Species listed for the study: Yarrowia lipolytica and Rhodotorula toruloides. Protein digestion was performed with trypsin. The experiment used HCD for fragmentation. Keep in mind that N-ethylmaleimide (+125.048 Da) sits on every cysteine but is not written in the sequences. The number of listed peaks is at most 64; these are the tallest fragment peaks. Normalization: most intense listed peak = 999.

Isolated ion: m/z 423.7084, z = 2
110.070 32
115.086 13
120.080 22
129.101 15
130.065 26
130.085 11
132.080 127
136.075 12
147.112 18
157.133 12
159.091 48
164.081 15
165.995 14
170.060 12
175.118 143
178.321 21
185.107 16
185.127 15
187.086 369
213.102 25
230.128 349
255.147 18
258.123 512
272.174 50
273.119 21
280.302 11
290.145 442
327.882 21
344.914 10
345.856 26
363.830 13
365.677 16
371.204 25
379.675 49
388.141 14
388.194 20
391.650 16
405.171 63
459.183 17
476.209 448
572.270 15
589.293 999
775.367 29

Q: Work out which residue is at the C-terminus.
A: Arginine [R].

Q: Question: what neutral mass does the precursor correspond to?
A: In daltons, 845.402, from (m/z − 1.00728) × 2.

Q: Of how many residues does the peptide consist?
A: It has 7 residues.

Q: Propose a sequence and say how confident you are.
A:
1) AWIADDR (confidence 99%)

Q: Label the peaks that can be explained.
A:
589.293,y(5)
258.123,b(2)
476.209,y(4)
290.145,y(2)
230.128,a(2)
175.118,y(1)
405.171,y(3)
379.675,y(6)-NH3++
159.091,immonium W
775.367,y(6)
371.204,b(3)
273.119,y(2)-NH3
388.194,y(6)++
459.183,y(4)-NH3
572.270,y(5)-NH3
185.127,int. IA
388.141,y(3)-NH3
157.133,int. IA-CO

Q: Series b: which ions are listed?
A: b2 and b3.

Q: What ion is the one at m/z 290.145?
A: The peak at m/z 290.145 is y(2): the last 2 residues (DR), charge 1+.

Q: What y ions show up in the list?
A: y1, y2, y3, y4, y5 and y6.

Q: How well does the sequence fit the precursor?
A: Referenced to the computed m/z of 423.7089, the error is -1.1 ppm.